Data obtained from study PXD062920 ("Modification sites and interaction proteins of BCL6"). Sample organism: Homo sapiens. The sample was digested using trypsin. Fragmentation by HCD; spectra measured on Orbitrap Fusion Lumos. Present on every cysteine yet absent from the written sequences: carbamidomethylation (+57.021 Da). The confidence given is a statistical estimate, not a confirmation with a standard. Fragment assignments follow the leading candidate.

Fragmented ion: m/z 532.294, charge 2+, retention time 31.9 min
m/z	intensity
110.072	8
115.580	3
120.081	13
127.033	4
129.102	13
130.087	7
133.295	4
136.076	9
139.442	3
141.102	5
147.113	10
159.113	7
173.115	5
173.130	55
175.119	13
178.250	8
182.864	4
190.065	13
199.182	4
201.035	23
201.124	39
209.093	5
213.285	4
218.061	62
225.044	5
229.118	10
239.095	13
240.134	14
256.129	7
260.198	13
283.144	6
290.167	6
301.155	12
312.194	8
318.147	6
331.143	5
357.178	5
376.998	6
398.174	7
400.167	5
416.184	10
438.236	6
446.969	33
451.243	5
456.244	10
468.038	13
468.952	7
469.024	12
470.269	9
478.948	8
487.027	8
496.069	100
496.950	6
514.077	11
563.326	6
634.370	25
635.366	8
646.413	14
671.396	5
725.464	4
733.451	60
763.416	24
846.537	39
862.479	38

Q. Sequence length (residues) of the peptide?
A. 10 residues long.

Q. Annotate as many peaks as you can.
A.
- y(1), 147.113
- y(2), 260.198
- y(6), 646.413
- y(7), 733.451
- y(8), 846.537
- b(2), 218.061
- b(3), 331.143
- y(1)-H2O, 129.102
- y(1)-NH3, 130.087
- b(4)-H2O, 400.167
- a(2), 190.065

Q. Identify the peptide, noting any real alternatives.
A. GCLSISSVLK
Certainty: secure, 99%

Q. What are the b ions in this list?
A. b2 and b3.

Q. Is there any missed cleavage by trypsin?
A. No.